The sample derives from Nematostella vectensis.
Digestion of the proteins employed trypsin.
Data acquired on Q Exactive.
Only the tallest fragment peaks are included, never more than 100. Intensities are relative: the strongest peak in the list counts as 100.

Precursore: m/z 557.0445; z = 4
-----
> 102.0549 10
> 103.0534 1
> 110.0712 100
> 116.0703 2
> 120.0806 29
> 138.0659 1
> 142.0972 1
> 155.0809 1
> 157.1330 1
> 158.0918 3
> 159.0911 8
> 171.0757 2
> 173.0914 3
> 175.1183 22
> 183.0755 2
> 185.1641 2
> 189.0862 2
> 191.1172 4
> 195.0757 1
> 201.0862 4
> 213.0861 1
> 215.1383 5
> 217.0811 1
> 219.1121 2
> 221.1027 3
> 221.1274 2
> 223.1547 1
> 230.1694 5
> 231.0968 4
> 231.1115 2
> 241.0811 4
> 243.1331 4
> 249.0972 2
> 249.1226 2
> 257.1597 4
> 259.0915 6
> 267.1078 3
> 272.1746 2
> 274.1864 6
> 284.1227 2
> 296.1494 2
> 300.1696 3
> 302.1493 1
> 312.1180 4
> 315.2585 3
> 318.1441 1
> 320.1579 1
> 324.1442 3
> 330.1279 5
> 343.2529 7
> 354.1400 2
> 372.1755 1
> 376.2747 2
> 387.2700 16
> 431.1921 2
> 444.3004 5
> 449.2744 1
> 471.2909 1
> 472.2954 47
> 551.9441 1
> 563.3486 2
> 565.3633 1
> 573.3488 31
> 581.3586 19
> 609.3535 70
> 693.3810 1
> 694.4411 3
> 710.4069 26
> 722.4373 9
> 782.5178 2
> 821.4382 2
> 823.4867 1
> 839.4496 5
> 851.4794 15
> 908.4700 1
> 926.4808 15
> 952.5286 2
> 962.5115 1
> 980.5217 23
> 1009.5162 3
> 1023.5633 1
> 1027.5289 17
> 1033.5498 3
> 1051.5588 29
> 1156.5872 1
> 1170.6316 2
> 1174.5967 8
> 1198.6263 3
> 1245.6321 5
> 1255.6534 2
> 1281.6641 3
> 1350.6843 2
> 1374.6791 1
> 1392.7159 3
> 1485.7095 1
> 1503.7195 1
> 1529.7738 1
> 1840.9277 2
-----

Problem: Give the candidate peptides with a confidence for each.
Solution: (+229.16)-LEHIEEAFTSEHWLVR 99%

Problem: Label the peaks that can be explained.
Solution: 102.0549 [imm E] | 110.0712 [imm H] | 120.0806 [imm F] | 158.0918 [y1-NH3] | 159.0911 [imm W] | 171.0757 [TS-H2O internal] | 173.0914 [EA-CO internal] | 175.1183 [y1] | 183.0755 [EA-H2O internal] | 189.0862 [TS internal] | 191.1172 [AF-CO internal] | 201.0862 [EA internal] | 215.1383 [IE-CO internal] | 217.0811 [SE internal] | 219.1121 [AF internal] | 221.1274 [FT-CO internal] | 230.1694 [whole tag] | 231.0968 [EE-CO internal] | 231.1115 [FT-H2O internal] | 241.0811 [EE-H2O internal] | 243.1331 [IE internal] | 249.0972 [EH-H2O internal] | 249.1226 [FT internal] | 257.1597 [y2-NH3] | 259.0915 [EE internal] | 267.1078 [EH internal] | 272.1746 [WL-CO internal] | 274.1864 [y2] | 296.1494 [HW-CO internal] | 300.1696 [WL internal] | 302.1493 [AFT-H2O internal] | 312.1180 [EEA-H2O internal] | 315.2585 [a1] | 320.1579 [AFT internal] | 324.1442 [HW internal] | 330.1279 [EEA internal] | 343.2529 [b1] | 354.1400 [SEH internal] | 372.1755 [IEE internal] | 387.2700 [y3] | 444.3004 [a2] | 472.2954 [b2] | 573.3488 [y4] | 581.3586 [a3] | 609.3535 [b3] | 693.3810 [y5-NH3] | 694.4411 [a4] | 710.4069 [y5] | 722.4373 [b4] | 821.4382 [y6-H2O] | 823.4867 [a5] | 839.4496 [y6] | 851.4794 [b5] | 908.4700 [y7-H2O] | 926.4808 [y7] | 952.5286 [a6] | 962.5115 [b6-H2O] | 980.5217 [b6] | 1009.5162 [y8-H2O] | 1023.5633 [a7] | 1027.5289 [y8] | 1033.5498 [b7-H2O] | 1051.5588 [b7] | 1156.5872 [y9-H2O] | 1170.6316 [a8] | 1174.5967 [y9] | 1198.6263 [b8] | 1245.6321 [y10] | 1281.6641 [b9-H2O] | 1374.6791 [y11] | 1485.7095 [y12-H2O] | 1503.7195 [y12]

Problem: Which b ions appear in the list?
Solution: b1, b2, b3, b4, b5, b6, b7 and b8.